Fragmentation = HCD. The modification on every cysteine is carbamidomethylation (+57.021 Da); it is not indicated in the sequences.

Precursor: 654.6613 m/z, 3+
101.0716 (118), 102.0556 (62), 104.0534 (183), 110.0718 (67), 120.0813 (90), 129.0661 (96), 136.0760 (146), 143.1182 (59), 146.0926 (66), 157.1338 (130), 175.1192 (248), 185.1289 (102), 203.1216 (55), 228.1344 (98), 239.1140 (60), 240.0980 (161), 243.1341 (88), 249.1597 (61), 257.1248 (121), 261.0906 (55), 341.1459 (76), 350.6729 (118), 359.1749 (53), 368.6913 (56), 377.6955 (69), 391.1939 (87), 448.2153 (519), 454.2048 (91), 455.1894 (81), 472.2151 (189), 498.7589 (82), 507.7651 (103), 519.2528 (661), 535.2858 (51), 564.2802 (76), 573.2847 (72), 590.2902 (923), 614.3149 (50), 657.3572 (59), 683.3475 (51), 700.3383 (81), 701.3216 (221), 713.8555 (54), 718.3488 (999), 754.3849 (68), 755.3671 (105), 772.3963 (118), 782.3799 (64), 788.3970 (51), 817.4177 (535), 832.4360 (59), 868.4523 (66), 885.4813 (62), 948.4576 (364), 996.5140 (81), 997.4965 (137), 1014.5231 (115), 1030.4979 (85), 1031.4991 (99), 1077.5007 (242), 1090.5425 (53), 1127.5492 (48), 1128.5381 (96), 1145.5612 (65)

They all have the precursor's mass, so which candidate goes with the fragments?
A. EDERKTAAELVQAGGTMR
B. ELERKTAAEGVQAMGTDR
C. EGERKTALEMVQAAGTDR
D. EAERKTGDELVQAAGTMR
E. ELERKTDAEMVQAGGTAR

Result: C, EGERKTALEMVQAAGTDR.

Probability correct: 99%
Explained peaks: 175.1192 is y(1) | 391.1939 is y(3) | 448.2153 is y(4) | 519.2528 is y(5) | 590.2902 is y(6) | 718.3488 is y(7) | 817.4177 is y(8) | 948.4576 is y(9) | 1077.5007 is y(10) | 472.2151 is b(4) | 772.3963 is b(7) | 885.4813 is b(8) | 1014.5231 is b(9) | 507.7651 is b(9)²⁺ | 1145.5612 is b(10) | 573.2847 is b(10)²⁺ | 700.3383 is y(7)-H2O | 701.3216 is y(7)-NH3 | 350.6729 is y(7)-H2O²⁺ | 454.2048 is b(4)-H2O | 455.1894 is b(4)-NH3 | 683.3475 is b(6)-H2O | 754.3849 is b(7)-H2O | 755.3671 is b(7)-NH3 | 377.6955 is b(7)-H2O²⁺ | 868.4523 is b(8)-NH3 | 996.5140 is b(9)-H2O | 997.4965 is b(9)-NH3 | 498.7589 is b(9)-H2O²⁺ | 1127.5492 is b(10)-H2O | 1128.5381 is b(10)-NH3 | 564.2802 is b(10)-H2O²⁺ | 713.8555 is b(13)-NH3²⁺ | 102.0556 is a(1) | 129.0661 is AG internal | 157.1338 is AL-CO internal | 185.1289 is AL internal | 228.1344 is VQ internal | 243.1341 is LE internal | 261.0906 is EM internal | 359.1749 is MVQ internal | 101.0716 is Q immonium | 104.0534 is M immonium